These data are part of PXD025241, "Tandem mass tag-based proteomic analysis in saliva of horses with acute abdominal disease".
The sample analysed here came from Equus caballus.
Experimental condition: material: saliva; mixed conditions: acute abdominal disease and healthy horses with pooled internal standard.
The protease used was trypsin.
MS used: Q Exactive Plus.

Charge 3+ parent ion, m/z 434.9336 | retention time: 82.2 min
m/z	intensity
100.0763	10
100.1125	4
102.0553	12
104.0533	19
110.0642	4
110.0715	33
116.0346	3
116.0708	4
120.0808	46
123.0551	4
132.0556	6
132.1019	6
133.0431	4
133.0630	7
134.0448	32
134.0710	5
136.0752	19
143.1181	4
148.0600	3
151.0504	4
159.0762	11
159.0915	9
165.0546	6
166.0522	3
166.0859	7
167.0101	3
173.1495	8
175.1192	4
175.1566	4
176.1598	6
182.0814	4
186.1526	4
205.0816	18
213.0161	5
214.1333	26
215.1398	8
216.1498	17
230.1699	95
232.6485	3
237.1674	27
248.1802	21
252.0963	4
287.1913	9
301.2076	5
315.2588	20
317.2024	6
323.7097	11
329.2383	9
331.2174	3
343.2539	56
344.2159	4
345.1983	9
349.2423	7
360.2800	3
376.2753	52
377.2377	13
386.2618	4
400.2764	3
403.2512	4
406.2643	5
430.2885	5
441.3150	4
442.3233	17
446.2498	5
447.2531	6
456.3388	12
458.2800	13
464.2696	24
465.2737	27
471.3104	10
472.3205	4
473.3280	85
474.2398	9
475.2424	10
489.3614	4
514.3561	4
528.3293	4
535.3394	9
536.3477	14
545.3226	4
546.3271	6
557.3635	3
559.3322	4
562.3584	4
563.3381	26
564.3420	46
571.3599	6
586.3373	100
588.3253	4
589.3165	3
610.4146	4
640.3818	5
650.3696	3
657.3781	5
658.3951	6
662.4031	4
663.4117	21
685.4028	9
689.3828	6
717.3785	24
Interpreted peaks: 376.2753 [y1], 473.3280 [y2], 237.1674 [y2 2+], 343.2539 [b1], 471.3104 [b2], 586.3373 [b3], 717.3785 [b4], 315.2588 [a1], 689.3828 [a4], 104.0533 [imm(M)], 230.1699 [intact tag]
Leading candidate: [TMT6plex]-IQDMLPK[TMT6plex]
Est. probability: 95%
Mods: a TMT 6/10/11-plex tag on the N-terminus and a TMT 6/10/11-plex tag on K7
Chemical formula: C53[13C]8H105N11[15N]2O15S
Calculated mass: 1301.7783 Da
Mass error: +0.5 ppm
Cleavages seen: 6 of 6
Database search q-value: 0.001
Species: Equus caballus
Observed mass: 1301.779 Da
Peptide ends: one end was not made by the enzyme